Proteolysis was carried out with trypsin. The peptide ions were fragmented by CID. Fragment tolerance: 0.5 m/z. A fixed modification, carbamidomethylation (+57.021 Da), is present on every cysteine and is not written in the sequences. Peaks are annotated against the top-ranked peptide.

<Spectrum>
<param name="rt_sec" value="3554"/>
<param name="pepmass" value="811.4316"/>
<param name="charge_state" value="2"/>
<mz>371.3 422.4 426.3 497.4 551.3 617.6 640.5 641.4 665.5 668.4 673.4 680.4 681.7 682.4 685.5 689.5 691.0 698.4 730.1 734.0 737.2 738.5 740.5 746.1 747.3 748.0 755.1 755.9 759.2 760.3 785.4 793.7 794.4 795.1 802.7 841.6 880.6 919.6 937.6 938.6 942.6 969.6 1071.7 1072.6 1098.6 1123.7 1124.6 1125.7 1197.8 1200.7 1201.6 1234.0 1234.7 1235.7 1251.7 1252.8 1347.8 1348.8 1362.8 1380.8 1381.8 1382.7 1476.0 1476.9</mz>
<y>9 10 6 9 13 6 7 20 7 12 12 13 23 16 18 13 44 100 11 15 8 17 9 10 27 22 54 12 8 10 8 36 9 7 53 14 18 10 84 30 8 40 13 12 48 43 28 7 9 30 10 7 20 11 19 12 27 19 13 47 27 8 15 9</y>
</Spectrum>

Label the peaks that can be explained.
422.4: y(3) +FKK; 551.3: y(4) +E; 680.4: y(5) +E; 793.7: y(6) +L; 880.6: y(7) +S; 937.6: y(8) +G; 1123.7: y(9) +W; 1251.7: y(10) +Q; 1380.8: y(11) +E; 691.0: y(11)++; 755.1: y(12)++ +K; 371.3: b(3) +IKE; 685.5: b(5) +QW; 942.6: b(8) +GSL; 1071.7: b(9) +E; 1200.7: b(10) +E; 1347.8: b(11) +F; 1476.0: b(12) +K; 738.5: b(12)++; 919.6: y(8)-H2O; 1234.7: y(10)-NH3; 617.6: y(10)-H2O++; 1362.8: y(11)-H2O; 668.4: b(5)-NH3; 665.5: b(11)-H2O++; 802.7: parent-H2O++; 938.6: y(8) isotope; 1124.6: y(9) isotope; 1201.6: b(10) isotope; 1235.7: y(10)-NH3 isotope; 1252.8: y(10) isotope; 1348.8: b(11) isotope; 1381.8: y(11) isotope; 1476.9: b(12) isotope

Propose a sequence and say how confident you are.
IKEQWGSLEEFKK
Probability: 99%

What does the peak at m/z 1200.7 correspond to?
For m/z 1200.7, the assignment is b(10): the first 10 residues (IKEQWGSLEE), charge 1+.